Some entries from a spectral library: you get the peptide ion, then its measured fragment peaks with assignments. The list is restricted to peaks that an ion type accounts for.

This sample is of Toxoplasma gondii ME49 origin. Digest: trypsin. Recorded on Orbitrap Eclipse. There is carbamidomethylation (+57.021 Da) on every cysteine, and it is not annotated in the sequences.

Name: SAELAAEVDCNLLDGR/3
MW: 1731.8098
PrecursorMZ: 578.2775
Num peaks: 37
102.055 9 imm. E
131.081 35 a2
133.043 10 imm. C(cam)
143.082 11 int AA
159.076 42 b2
173.092 7 int AE-CO
175.119 9 y1
185.129 7 int LA
201.087 23 int AE
232.141 91 y2
243.135 10 int EL
272.125 16 int AAE
275.081 9 int CN
276.065 8 int DC
288.120 52 b3
296.161 7 int AEL-H2O
314.172 8 int AEL
347.168 65 y3
383.193 7 b4-H2O
385.211 8 int AELA
401.204 14 b4
444.244 7 a5
454.230 14 b5-H2O
460.252 100 y4
472.241 21 b5
525.266 10 b6-H2O
543.278 13 b6
573.336 37 y5
654.312 8 b7-H2O
670.352 10 y6-NH3
672.322 18 b7
687.379 37 y6
830.386 13 y7-NH3
847.408 33 y7
945.410 15 y8-NH3
962.435 57 y8
1061.505 18 y9
How sure: 99%

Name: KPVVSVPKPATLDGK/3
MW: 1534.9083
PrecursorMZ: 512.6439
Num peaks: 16
129.102 70 y1-H2O
130.086 12 y1-NH3
147.113 19 y1
204.134 35 y2
226.155 55 b2
319.162 14 y3
424.291 13 b4
498.256 27 int PATLD
533.294 17 y5
592.378 13 b6-H2O
604.333 18 y6
610.394 49 b6
701.385 100 y7
704.413 40 y14++
926.529 49 y9
1112.626 18 y11
How sure: 99%

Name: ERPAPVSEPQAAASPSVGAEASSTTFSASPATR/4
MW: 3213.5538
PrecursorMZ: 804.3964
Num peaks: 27
226.119 20 int PQ
297.156 13 int PQA
444.259 31 y4
454.245 11 b4
531.289 37 y5
541.262 9 int PSVGAE
546.281 11 b10++
581.798 33 b11++
602.328 37 y6
617.318 28 b12++
650.364 11 b6
652.833 18 b13++
689.360 54 y7
696.349 17 b14++
836.426 42 y8
838.441 13 a8
866.439 100 b8
912.445 20 y19++
937.474 35 y9
1038.528 24 y10
1091.531 11 b10
1125.561 18 y11
1212.584 26 y12
1233.637 9 b12
1283.641 13 y13
1373.687 9 b14-H2O
1391.693 21 b14
How sure: 99%

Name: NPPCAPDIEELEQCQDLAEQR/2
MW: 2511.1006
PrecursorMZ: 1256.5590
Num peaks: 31
175.118 27 y1
184.107 47 a2
213.086 20 int PD
230.095 19 int PC-CO
258.090 50 int PC
291.144 21 b3-H2O
292.128 19 b3-NH3
303.177 61 y2
329.127 40 int PCA
355.143 32 int PPC
426.181 37 int PPCA
455.212 18 int PDIE
503.256 32 y4
523.199 25 b5-NH3
540.226 21 b5
584.256 17 int PDIEE
616.341 100 y5
638.261 28 int PPCAPD
731.368 20 y6
1019.457 34 y8
1147.515 32 y9
1148.520 39 y9 13C
1276.561 44 y10
1389.646 38 y11
1390.648 42 y11 13C
1518.678 33 y12
1519.688 43 y12 13C
1647.724 37 y13
1648.734 46 y13 13C
1760.811 21 y14
1972.884 45 y16
How sure: 99%